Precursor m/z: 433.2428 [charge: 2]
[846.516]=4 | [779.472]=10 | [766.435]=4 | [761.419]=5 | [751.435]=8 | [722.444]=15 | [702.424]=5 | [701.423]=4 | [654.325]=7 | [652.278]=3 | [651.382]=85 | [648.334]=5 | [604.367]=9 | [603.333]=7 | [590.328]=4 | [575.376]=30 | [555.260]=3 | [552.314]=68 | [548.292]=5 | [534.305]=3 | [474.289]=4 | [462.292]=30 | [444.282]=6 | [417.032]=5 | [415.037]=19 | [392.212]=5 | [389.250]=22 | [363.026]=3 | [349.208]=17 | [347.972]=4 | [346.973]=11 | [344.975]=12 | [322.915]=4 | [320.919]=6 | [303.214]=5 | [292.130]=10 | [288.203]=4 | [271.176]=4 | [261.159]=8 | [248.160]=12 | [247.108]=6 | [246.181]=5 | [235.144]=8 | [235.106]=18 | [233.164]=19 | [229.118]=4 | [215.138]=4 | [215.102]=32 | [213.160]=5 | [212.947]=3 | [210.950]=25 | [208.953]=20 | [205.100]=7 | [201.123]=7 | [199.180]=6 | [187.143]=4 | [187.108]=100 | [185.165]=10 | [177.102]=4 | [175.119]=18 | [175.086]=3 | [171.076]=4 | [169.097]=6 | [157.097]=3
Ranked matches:
* DVVYTLR [0.99]
Modified residues: none
Molecular formula: C39H64N10O12
Precursor error: +0.6 ppm
Share of listed intensity explained: 43%
Cleavages seen: 5 of 6
From protein: Protein translocase subunit SecA (secA, O67718)
Location: 752-758
Taxon: Aquifex aeolicus
Neutral mass: 864.471 Da
Annotated peaks:
175.119,y1
187.108,a2
187.143,TL-CO internal
215.102,b2
215.138,TL internal
271.176,y2-NH3
288.203,y2
389.250,y3
534.305,y4-H2O
552.314,y4
651.382,y5
Apparently also in the isolation window: SGFILTTK/2 at m/z 433.75, with y2 248.160, b3 292.130, y3 349.208, y4 462.292, y5 575.376, y6 722.444

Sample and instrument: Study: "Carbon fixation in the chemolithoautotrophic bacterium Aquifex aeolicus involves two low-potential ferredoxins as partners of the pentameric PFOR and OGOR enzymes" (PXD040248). The biological material was derived from Aquifex aeolicus. Protease for the digest: trypsin. Instrument used: Q Exactive. Fragmentation used: HCD.